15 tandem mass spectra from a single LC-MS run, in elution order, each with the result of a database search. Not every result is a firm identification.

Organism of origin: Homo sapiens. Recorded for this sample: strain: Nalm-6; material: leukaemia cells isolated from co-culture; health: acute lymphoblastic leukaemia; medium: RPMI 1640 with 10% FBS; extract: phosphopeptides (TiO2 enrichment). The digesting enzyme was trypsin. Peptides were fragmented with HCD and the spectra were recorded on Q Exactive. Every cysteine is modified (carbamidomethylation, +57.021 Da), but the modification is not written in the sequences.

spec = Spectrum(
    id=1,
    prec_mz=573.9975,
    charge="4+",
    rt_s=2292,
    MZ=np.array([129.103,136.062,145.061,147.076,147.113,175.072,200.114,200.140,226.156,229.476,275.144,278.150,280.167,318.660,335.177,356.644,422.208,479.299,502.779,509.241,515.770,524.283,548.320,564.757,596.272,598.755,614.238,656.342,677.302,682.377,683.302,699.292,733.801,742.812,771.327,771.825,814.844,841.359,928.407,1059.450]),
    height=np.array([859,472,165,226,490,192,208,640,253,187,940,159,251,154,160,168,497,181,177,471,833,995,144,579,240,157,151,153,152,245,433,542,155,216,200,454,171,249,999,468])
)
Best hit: AKS(ph)PISSGSGGSHMSGTSSSSGMK isolated at M+1
How sure: probable
Cleavages seen: 16 of 23
Ions assigned: y1 +K (147.113), y2 +M (278.150), y3 +G (335.177), y4 +S (422.208), y5 +S (509.241), y6 +S (596.272), y7 +S (683.302), y9 +GT (841.359), y10 +S (928.407), y11 +M (1059.450), y12++ +H (598.755), y15++ +GGS (699.292), y16++ +S (742.812), y17++ +G (771.327), y18++ +S (814.844), b2 +AK (200.140), y1-H2O (129.103), y16-H2O++ (733.801), b5-H3PO4 (479.299), internal-SG (145.061), internal-SS-CO (147.076), internal-SS (175.072), y17++ isotope (771.825)

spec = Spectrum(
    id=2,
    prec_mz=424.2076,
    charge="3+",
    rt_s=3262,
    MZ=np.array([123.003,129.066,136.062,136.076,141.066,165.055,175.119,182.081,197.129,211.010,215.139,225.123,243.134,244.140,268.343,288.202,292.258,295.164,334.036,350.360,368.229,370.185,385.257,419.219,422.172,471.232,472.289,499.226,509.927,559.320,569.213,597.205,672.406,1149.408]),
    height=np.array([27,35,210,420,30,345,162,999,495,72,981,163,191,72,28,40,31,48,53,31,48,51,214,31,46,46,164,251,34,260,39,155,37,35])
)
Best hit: RSS(ph)GELSSPLR isolated at M+2
How sure: probable
Not ruled out: RS(ph)SGELSSPLR isolated at M+2 - outside chance
The site of the modification is ambiguous.
Cleavages seen: 7 of 10; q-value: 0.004
Ions assigned, assuming the first: y1 +R (175.119), y2 +L (288.202), y3 +P (385.257), y4 +S (472.289), y5 +S (559.320), y6 +L (672.406), b2 +RS (244.140), b5 +S(ph)GE (597.205), y3-NH3 (368.229), b4-H3PO4 (370.185), b5-H3PO4 (499.226), a5 (569.213)

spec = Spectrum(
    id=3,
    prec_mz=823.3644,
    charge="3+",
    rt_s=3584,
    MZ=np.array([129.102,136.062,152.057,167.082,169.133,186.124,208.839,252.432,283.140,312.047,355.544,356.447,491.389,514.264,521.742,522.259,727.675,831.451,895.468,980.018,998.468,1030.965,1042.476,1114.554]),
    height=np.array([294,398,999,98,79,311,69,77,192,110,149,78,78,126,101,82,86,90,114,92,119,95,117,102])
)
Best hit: AASAAAASAAAASAASGS(ph)PGPGEGSAGGEK isolated at M+1
How sure: uncertain
Not ruled out: AASAAAASAAAASAAS(ph)GSPGPGEGSAGGEK isolated at M+1 - outside chance
The site of the modification is ambiguous.
Ions assigned, assuming the first: y12 (1042.476), y12++ (521.742), b7 (514.264), b15 (1114.554), y1-H2O (129.102), b4-H2O (283.140)

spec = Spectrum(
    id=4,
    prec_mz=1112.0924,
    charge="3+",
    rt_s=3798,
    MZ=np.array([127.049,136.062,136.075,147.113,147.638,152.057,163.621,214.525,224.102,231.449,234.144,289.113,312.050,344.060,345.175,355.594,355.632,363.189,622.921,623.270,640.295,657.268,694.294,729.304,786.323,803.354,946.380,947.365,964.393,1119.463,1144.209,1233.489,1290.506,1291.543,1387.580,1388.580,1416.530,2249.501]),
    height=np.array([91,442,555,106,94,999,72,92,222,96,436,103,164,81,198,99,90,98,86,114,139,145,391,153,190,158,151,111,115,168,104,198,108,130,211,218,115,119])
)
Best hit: GYNHGQGSYSYSNSYNS(ph)PGGGGGSDYNYESK isolated at M+1
How sure: outside chance
Not ruled out: GYNHGQGSYSYSNS(ph)YNSPGGGGGSDYNYESK isolated at M+1 - outside chance; GYNHGQGSYSYS(ph)NSYNSPGGGGGSDYNYESK isolated at M+1 - outside chance; GYNHGQGSYS(ph)YSNSYNSPGGGGGSDYNYESK isolated at M+1 - outside chance
The site of the modification is ambiguous.
Ions assigned, assuming the first: y1 +K (147.113), y2 +S (234.144), y3 +E (363.189), y5 +NY (640.295), y6 +Y (803.354), y10 (1119.463), y12 +GG (1233.489), y14 +PG (1387.580), y14++ (694.294), b6 (657.268), b9 +GSY (964.393), y3-H2O (345.175), y5-NH3 (623.270), y6-NH3 (786.323), b9-H2O (946.380), b9-NH3 (947.365), internal-SNS (289.113), Imm-Y (136.075), y14 isotope (1388.580)

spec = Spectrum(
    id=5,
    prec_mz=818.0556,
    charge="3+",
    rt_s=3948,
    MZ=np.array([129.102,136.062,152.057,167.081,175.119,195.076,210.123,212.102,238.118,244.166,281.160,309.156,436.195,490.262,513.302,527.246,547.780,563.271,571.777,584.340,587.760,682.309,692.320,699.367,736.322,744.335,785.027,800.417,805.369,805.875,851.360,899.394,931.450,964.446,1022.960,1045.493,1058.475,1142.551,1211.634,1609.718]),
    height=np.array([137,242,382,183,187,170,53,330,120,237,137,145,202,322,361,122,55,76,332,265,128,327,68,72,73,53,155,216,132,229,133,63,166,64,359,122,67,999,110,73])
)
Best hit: VSKS(ph)PSPASTSTVPNMTDAPTAPK isolated at M+1
How sure: outside chance
Not ruled out: VSKSPS(ph)PASTSTVPNMTDAPTAPK isolated at M+1 - outside chance; VS(ph)KSPSPASTSTVPNMTDAPTAPK isolated at M+1 - outside chance; VSKSPSPASTS(ph)TVPNMTDAPTAPK isolated at M+1 - outside chance
The site of the modification is ambiguous.
Ions assigned, assuming the first: y2 +PK (244.166), y5 +PTA (513.302), y6 +A (584.340), y7 +D (699.367), y8 +T (800.417), y9 +M (931.450), y10 +N (1045.493), y11 +P (1142.551), y11++ (571.777), y1-H2O (129.102), y11-NH3++ (563.271), b13-H3PO4 (1211.634)

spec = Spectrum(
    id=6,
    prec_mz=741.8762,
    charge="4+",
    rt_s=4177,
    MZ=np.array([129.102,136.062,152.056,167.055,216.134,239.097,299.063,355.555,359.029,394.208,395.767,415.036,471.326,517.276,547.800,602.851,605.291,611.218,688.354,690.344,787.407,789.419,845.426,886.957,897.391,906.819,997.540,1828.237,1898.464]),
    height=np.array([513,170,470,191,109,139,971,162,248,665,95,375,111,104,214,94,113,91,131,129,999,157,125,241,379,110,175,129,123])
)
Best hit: VSKPSQLQAHTPASQQT(ph)PPLPPYASPR isolated at M+1
How sure: outside chance
Not ruled out: VSKPSQLQAHT(ph)PASQQTPPLPPYASPR isolated at M+1 - outside chance; VSKPS(ph)QLQAHTPASQQTPPLPPYASPR isolated at M+1 - outside chance; VS(ph)KPSQLQAHTPASQQTPPLPPYASPR isolated at M+1 - outside chance
The site of the modification is ambiguous.
Ions assigned, assuming the first: y6 (690.344), y7 +P (787.407), y7++ (394.208), y9 +PL (997.540), y10++ +P (547.800), b23+++ (845.426)

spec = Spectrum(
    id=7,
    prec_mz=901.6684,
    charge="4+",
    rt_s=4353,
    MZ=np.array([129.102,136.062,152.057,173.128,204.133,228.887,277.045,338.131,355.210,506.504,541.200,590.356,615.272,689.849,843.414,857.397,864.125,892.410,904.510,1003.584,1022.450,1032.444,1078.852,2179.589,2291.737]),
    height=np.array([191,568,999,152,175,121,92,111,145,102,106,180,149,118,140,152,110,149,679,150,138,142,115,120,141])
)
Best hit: MSHSSSGSASLSQVS(ph)PGKETDQTETVSVQSSVLGK isolated at M+1
How sure: outside chance
Not ruled out: MSHSSSGSASLS(ph)QVSPGKETDQTETVSVQSSVLGK isolated at M+1 - outside chance
The site of the modification is ambiguous.
Ions assigned, assuming the first: y2 +GK (204.133), y6 (590.356), y9 +SVQ (904.510), y10 +V (1003.584), b11 (1032.444), y1-H2O (129.102), b3-H2O (338.131), b13-H2O++ (615.272)

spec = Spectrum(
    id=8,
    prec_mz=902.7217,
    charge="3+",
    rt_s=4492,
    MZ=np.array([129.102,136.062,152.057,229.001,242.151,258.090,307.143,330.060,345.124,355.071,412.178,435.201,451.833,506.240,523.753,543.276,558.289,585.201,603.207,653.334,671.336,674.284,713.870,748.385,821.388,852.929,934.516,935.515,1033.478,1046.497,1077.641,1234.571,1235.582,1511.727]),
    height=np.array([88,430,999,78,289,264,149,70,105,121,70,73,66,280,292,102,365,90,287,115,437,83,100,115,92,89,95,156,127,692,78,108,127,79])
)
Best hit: ISSSS(ph)VQPCSEEVSTPQDSLAQCK isolated at M+2
How sure: outside chance
Not ruled out: IS(ph)SSSVQPCSEEVSTPQDSLAQCK isolated at M+2 - outside chance; ISSS(ph)SVQPCSEEVSTPQDSLAQCK isolated at M+2 - outside chance; ISS(ph)SSVQPCSEEVSTPQDSLAQCK isolated at M+2 - outside chance
The site of the modification is ambiguous.
Ions assigned, assuming the first: y2 +CK (307.143), y3 +Q (435.201), y4 +A (506.240), y7 +DSL (821.388), y9 +PQ (1046.497), y9++ (523.753), y11 +ST (1234.571), y1-H2O (129.102), b6-H3PO4 (543.276), b7-H3PO4 (671.336), internal-PCS (345.124), internal-PCSEE (603.207), y11 isotope (1235.582)

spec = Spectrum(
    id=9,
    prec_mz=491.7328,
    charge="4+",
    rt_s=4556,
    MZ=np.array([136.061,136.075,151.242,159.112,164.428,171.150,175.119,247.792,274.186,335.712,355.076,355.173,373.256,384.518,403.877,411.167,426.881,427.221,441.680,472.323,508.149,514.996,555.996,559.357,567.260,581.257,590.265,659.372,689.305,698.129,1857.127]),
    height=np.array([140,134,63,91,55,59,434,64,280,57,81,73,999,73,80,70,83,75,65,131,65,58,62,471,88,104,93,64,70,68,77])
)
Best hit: Y(ph)LAKT(ph)GET(ph)FVKLVVR
How sure: uncertain
Not ruled out: LQCRSQSDDGPIM(ox)WVR - outside chance
The evidence is split between these peptides.
Ions assigned, assuming the first: y1 +R (175.119), y2 +V (274.186), y3 +V (373.256), Imm-Y (136.075)

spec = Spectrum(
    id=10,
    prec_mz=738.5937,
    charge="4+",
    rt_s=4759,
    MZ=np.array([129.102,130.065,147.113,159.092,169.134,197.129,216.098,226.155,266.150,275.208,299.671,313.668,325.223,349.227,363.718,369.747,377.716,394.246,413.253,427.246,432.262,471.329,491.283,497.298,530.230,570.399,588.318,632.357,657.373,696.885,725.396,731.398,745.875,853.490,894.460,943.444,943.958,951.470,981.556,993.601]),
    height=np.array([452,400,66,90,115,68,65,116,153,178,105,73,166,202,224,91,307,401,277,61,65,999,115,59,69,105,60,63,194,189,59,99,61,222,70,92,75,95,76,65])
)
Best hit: KPPAPPS(ph)PVQSQS(ph)PSTNWS(ph)PAVPVKK
How sure: favoured
Not ruled out: KPPAPPS(ph)PVQS(ph)QSPSTNWS(ph)PAVPVKK - outside chance
The site of the modification is ambiguous.
Ions assigned, assuming the first: y1 +K (147.113), y2 +K (275.208), y4 +PV (471.329), y5 +V (570.399), y7++ +PA (369.747), y13++ (745.875), b2 +KP (226.155), b4 +PA (394.246), b9 (951.470), y1-H2O (129.102), y9-H3PO4++ (497.298), y13-H3PO4++ (696.885), b7-H3PO4 (657.373), b8-H3PO4++ (377.716), b9-H3PO4 (853.490), b9-H3PO4++ (427.246), b10-H3PO4 (981.556), b10-H3PO4++ (491.283), internal-PV-CO (169.134), internal-PV (197.129), internal-QS (216.098), internal-PPA (266.150), internal-PVK (325.223), Imm-W (159.092)

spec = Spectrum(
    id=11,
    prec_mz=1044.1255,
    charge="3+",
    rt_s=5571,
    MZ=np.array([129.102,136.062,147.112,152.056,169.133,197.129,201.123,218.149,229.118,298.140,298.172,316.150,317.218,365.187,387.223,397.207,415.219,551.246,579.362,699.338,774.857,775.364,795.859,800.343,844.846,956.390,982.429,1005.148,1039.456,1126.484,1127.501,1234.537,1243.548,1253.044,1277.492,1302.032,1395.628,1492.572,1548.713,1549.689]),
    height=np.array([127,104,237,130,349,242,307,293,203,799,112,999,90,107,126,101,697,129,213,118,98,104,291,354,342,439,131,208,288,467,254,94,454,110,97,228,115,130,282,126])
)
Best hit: DSLVLPPTQSSSDSS(ph)PPEVSGPSSSQMSMK isolated at M+1
How sure: uncertain
Not ruled out: DSLVLPPTQS(ph)SSDSSPPEVSGPSSSQMSMK isolated at M+1 - outside chance; DSLVLPPTQSS(ph)SDSSPPEVSGPSSSQMSMK isolated at M+1 - outside chance; DSLVLPPTQSSS(ph)DSSPPEVSGPSSSQMSMK isolated at M+1 - outside chance
The site of the modification is ambiguous.
Ions assigned, assuming the first: y1 +K (147.112), y3 +SM (365.187), y9 (982.429), y10 +G (1039.456), y11 +S (1126.484), y15 (1548.713), y15++ (774.857), b3 +DSL (316.150), b4 +V (415.219), y1-H2O (129.102), b3-H2O (298.140), b4-H2O (397.207), a4 (387.223), internal-SL (201.123), internal-EV (229.118), y15++ isotope (775.364)

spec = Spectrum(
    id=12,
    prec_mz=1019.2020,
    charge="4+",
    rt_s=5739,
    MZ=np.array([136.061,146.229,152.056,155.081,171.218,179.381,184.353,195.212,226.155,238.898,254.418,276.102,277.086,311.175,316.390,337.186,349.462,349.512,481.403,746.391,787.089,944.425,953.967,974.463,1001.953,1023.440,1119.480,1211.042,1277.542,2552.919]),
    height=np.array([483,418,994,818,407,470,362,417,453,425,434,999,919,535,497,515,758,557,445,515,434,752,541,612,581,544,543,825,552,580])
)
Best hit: EEEYEEEPYN(deam)EPALPEEYSVPLFPFASQGANPWSK
How sure: outside chance
Not ruled out: EEEYEEEPYNEPALPEEYSVPLFPFASQGANPWSK isolated at M+1 - outside chance
The extra dalton could be deamidation or an isotope peak.
Ions assigned, assuming the first: y9 (974.463)

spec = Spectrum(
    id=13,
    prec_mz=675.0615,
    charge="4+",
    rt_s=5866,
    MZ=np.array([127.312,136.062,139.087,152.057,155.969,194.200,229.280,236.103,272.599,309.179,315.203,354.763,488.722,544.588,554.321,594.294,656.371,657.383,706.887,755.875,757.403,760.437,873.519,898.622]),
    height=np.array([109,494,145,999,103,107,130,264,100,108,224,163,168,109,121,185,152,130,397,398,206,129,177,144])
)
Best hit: S(ph)PS(ph)PPLPTHIPPEPPRT(ph)PPFPAK
How sure: uncertain
Not ruled out: S(ph)PSPPLPT(ph)HIPPEPPRT(ph)PPFPAK - outside chance
The site of the modification is ambiguous.
Ions assigned, assuming the first: y3 +PAK (315.203), y6 +PPF (656.371), y10++ (594.294), y13++ +PPE (755.875), y13-H3PO4++ (706.887), b9-H3PO4++ (488.722)

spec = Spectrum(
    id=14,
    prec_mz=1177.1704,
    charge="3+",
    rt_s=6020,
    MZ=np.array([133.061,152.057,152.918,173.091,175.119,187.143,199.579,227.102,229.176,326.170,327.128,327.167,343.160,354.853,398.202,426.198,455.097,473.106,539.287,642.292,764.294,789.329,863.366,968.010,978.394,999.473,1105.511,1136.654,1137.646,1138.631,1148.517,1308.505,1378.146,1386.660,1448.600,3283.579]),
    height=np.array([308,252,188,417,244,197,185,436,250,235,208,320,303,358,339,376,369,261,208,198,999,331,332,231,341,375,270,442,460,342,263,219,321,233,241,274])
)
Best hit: TLPEPVGTQVSMEEIQNES(ph)ACGLDVGECENR isolated at M+1
How sure: favoured
Not ruled out: T(ph)LPEPVGTQVSMEEIQNESACGLDVGECENR isolated at M+1 - outside chance
The site of the modification is ambiguous.
Ions assigned, assuming the first: y1 +R (175.119), y6 (764.294), y7 +V (863.366), y8 +D (978.394), y10 +GL (1148.517), y11 +C (1308.505), y13-H3PO4 (1448.600), y14-H3PO4++ (789.329), a2 (187.143), internal-EPV (326.170)

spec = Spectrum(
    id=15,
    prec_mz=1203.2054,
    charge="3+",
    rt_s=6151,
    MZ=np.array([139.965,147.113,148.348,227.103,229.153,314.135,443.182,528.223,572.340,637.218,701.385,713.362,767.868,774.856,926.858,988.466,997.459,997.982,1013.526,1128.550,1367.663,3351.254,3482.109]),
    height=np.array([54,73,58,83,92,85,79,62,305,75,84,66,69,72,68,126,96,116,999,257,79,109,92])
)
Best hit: EVDPSTGELQSLQMPESEGPS(ph)SLDPSQEGPTGLK isolated at M+1
How sure: outside chance
Not ruled out: EVDPSTGELQSLQMPESEGPSS(ph)LDPSQEGPTGLK isolated at M+1 - outside chance; EVDPSTGELQSLQMPES(ph)EGPSSLDPSQEGPTGLK isolated at M+1 - outside chance
The site of the modification is ambiguous.
Ions assigned, assuming the first: y1 +K (147.113), y6 (572.340), y7 +E (701.385), y10 +PSQ (1013.526), y11 +D (1128.550), b5 (528.223), y20-H3PO4++ (997.459), internal-PE (227.103), internal-PES (314.135)